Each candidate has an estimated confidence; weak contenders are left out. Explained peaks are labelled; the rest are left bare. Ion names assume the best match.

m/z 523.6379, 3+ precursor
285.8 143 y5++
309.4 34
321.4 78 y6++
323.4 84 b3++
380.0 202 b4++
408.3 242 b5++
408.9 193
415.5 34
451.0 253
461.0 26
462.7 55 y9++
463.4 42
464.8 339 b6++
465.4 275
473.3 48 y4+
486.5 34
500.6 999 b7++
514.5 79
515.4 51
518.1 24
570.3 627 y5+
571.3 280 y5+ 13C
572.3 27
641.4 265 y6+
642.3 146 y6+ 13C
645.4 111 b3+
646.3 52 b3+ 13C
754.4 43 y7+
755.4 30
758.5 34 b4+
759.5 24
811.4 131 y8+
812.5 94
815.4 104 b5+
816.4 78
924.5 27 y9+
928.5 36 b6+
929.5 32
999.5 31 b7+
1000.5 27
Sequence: (tmt)-HFMLGIAPNLAR
Probability correct: 99%
Modifications: a TMT 6/10/11-plex tag on the N-terminus; Elemental formula: C69[13C]4H118N19[15N]O16S; Mass error: +3.7 ppm; Explained intensity: 75%; Backbone bonds with an ion: 6 of 11; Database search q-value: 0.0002; Measured neutral mass: 1567.892 Da

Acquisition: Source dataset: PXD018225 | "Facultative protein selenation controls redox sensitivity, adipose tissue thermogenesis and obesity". Derived from Mus musculus. The protein sample was treated with trypsin for digestion. Mass spectrometer: LTQ Orbitrap Velos. Fragmentation method: CID. Fragments were measured at unit resolution, so match them within 0.5 m/z.